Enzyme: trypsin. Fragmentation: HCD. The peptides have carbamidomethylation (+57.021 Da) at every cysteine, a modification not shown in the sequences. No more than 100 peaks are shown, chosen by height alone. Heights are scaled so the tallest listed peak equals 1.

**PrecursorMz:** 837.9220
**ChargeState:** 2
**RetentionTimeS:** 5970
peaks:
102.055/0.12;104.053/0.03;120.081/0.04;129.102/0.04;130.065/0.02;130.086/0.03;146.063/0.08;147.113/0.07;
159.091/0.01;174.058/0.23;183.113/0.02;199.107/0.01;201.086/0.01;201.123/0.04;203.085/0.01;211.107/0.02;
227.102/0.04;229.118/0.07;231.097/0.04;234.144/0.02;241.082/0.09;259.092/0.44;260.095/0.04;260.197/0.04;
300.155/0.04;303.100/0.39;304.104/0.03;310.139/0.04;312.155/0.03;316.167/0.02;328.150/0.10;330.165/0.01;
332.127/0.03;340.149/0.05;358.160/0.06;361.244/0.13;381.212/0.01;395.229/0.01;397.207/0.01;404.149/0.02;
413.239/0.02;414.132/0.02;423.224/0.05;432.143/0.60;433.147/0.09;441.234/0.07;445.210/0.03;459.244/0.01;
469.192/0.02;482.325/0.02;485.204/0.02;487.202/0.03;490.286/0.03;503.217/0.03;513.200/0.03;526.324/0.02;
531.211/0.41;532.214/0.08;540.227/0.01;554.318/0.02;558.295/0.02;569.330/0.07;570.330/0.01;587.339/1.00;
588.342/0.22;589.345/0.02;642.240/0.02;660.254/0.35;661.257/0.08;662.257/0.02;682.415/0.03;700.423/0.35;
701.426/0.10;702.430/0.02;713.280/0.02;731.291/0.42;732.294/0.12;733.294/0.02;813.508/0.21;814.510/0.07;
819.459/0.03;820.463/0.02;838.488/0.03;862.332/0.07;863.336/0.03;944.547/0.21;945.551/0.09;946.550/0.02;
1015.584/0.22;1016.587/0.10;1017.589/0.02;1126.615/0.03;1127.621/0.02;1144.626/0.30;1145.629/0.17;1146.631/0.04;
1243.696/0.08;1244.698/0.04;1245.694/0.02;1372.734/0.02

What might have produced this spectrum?
- (ac)-MEEVEAMLLPETLK [99%]

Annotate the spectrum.
y(5) (587.339); b(3) (432.143); int EE (259.092); b(6) (731.291); b(4) (531.211); b(2) (303.100); b(5) (660.254); y(6) (700.423); y(10) (1144.626); b(1) (174.058); y(5) isotope (588.342); y(9) (1015.584); y(7) (813.508); y(8) (944.547); y(10) isotope (1145.629); y(3) (361.244); Imm-E (102.055); b(6) isotope (732.294); y(9) isotope (1016.587); y(6) isotope (701.426); int PET (328.150); int EE-18 (241.082); y(8) isotope (945.551); b(3) isotope (433.147); b(5) isotope (661.257); a(1) (146.063); y(11) (1243.696); b(4) isotope (532.214); y(7) isotope (814.510); b(7) (862.332); y(1) (147.113); int LPET (441.234); int EV (229.118); y(5)-18 (569.330); int EEV (358.160); int EEV-18 (340.149); y(1)-18 (129.102); int VEA (300.155); int PET-18 (310.139); int EV-28 (201.123); y(11) isotope (1244.698); int PE (227.102); int ET (231.097); y(2) (260.197); y(10) 2nd isotope (1146.631); int EE isotope (260.095); a(4) (503.217); y(1)-17 (130.086); y(6)-18 (682.415); b(2) isotope (304.104); b(4)-18 (513.200); y(4) (490.286); Imm-M (104.053); int EAML (445.210); b(7) isotope (863.336); y(10)-18 (1126.615); int EAM (332.127); int EEVE (487.202); a(3) (404.149); b(5)-18 (642.240); int AML (316.167); y(5) 2nd isotope (589.345); b(5) 2nd isotope (662.257); b(6) 2nd isotope (733.294); y(10)-18 isotope (1127.621); y(9) 2nd isotope (1017.589); int EV-18 (211.107); y(8) 2nd isotope (946.550); y(6) 2nd isotope (702.430); y(11) 2nd isotope (1245.694); b(6)-18 (713.280); b(3)-18 (414.132); y(12) (1372.734); int PE-28 (199.107); int EA (201.086); int AM (203.085); y(5)-18 isotope (570.330)

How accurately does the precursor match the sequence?
Since the calculated m/z is 837.9201, the error works out to +2.3 ppm.

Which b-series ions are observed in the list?
b1, b2, b3, b4, b5, b6 and b7.

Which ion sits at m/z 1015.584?
Ion y(9) is the peak at m/z 1015.584: the last 9 residues (AMLLPETLK), charge 1+.